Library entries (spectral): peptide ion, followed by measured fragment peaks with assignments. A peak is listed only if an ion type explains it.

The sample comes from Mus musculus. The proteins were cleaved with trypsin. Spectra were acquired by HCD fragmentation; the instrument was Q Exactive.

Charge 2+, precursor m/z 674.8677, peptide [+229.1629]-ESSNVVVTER
{112.087, 13.5} (R-NH3 immonium)
{157.109, 6.0} (y1-H2O)
{158.093, 17.2} (y1-NH3)
{175.119, 100.0} (y1)
{203.103, 7.7} (internal TE-CO)
{230.170, 81.0} (intact tag)
{231.098, 13.9} (internal TE)
{287.136, 9.4} (y2-NH3)
{304.162, 7.5} (y2)
{331.218, 32.5} (a1)
{359.213, 33.8} (b1)
{388.183, 20.4} (y3-NH3)
{405.209, 8.3} (y3)
{418.251, 5.5} (a2)
{446.245, 11.1} (b2)
{487.251, 9.3} (y4-NH3)
{504.278, 8.5} (y4)
{533.278, 10.1} (b3)
{603.346, 7.0} (y5)
{619.326, 6.4} (a4)
{629.309, 5.1} (b4-H2O)
{647.320, 75.0} (b4)
{665.862, 10.9} (prec-H2O 2+)
{702.415, 5.7} (y6)
{718.394, 21.2} (a5)
{746.388, 80.4} (b5)
{816.459, 4.9} (y7)
{817.463, 6.9} (a6)
{845.458, 51.1} (b6)
{903.492, 7.6} (y8)
{944.525, 16.3} (b7)
{990.523, 30.8} (y9)
Posterior probability: 0.99

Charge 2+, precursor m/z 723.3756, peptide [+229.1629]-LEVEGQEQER
{102.055, 8.5} (E immonium)
{112.088, 6.6} (R-NH3 immonium)
{158.093, 12.2} (y1-NH3)
{175.119, 55.5} (y1)
{230.170, 100.0} (intact tag)
{315.260, 14.3} (a1)
{343.254, 20.3} (b1)
{432.220, 11.1} (y3)
{444.304, 4.1} (a2)
{472.297, 31.6} (b2)
{543.372, 3.6} (a3)
{571.364, 15.5} (b3)
{700.409, 24.5} (b4)
{746.344, 18.6} (y6)
{757.428, 4.4} (b5)
{875.383, 7.3} (y7)
{885.484, 9.2} (b6)
{974.449, 14.7} (y8)
{1014.528, 4.4} (b7)
Posterior probability: 0.99

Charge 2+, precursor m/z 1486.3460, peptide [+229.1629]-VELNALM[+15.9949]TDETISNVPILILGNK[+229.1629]
{183.149, 11.7} (internal PI-CO)
{187.144, 1.6} (internal TI-CO)
{197.129, 2.2} (internal VP)
{202.082, 2.5} (internal SN)
{211.144, 13.0} (internal PI)
{215.139, 1.6} (internal TI)
{217.082, 1.8} (internal TD)
{230.170, 100.0} (intact tag)
{245.077, 2.0} (internal DE)
{249.090, 2.1} (internal M[+15.9949]T)
{299.172, 1.7} (internal LNA)
{301.244, 25.4} (a1)
{324.228, 12.4} (internal PIL)
{328.114, 2.7} (internal TDE-H2O)
{329.239, 27.6} (b1)
{346.125, 2.6} (internal TDE)
{376.276, 21.1} (y1)
{430.287, 13.5} (a2)
{437.313, 3.2} (internal PILI)
{458.281, 53.2} (b2)
{473.292, 2.8} (y2-NH3)
{490.319, 12.3} (y2)
{543.371, 6.5} (a3)
{547.341, 34.9} (y3)
{571.365, 20.9} (b3)
{657.413, 9.3} (a4)
{660.424, 30.1} (y4)
{685.408, 40.8} (b4)
{728.450, 7.3} (a5)
{756.445, 32.7} (b5)
{773.509, 10.3} (y5)
{841.535, 4.9} (a6)
{869.528, 21.8} (b6)
{886.594, 10.1} (y6)
{952.567, 6.7} (b7-CH4SO)
{1016.569, 3.2} (b7)
{1079.711, 2.2} (y8-NH3)
{1096.730, 19.0} (y8)
{1168.644, 4.2} (b9-CH4SO)
{1297.680, 1.9} (b10-CH4SO)
{1396.876, 2.7} (y11)
Posterior probability: 0.99

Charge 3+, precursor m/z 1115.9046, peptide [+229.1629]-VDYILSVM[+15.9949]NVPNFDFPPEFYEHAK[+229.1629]
{110.072, 19.9} (H immonium)
{120.081, 36.4} (F immonium)
{136.076, 36.1} (Y immonium)
{184.109, 11.0} (internal PN-CO)
{195.113, 9.4} (internal PP)
{199.108, 7.8} (internal PE-CO)
{212.103, 57.4} (internal PN)
{227.103, 17.1} (internal PE)
{230.171, 82.0} (intact tag)
{262.086, 31.7} (internal M[+15.9949]N)
{262.119, 8.5} (internal NF)
{292.690, 8.4} (y3 2+)
{301.244, 8.6} (a1)
{324.156, 14.6} (internal PPE)
{329.239, 14.0} (b1)
{359.172, 18.1} (internal PNF)
{361.154, 14.7} (internal VM[+15.9949]N)
{374.171, 8.3} (internal PEF)
{376.276, 57.5} (y1)
{444.266, 91.5} (b2)
{447.314, 54.9} (y2)
{474.199, 42.9} (internal PNFD)
{579.334, 9.8} (a3)
{584.373, 52.2} (y3)
{607.330, 78.4} (b3)
{621.270, 8.9} (internal PNFDF)
{625.326, 16.6} (y8 2+)
{673.852, 56.6} (y9 2+)
{692.421, 16.7} (a4)
{713.416, 19.1} (y4)
{720.414, 100.0} (b4)
{833.498, 69.4} (b5)
{876.478, 15.5} (y5)
{902.520, 69.9} (b6-H2O)
{920.530, 35.6} (b6)
{1001.589, 27.1} (b7-H2O)
{1019.601, 14.2} (b7)
{1023.547, 10.7} (y6)
{1249.642, 16.2} (y8)
{1346.696, 21.3} (y9)
Posterior probability: 0.99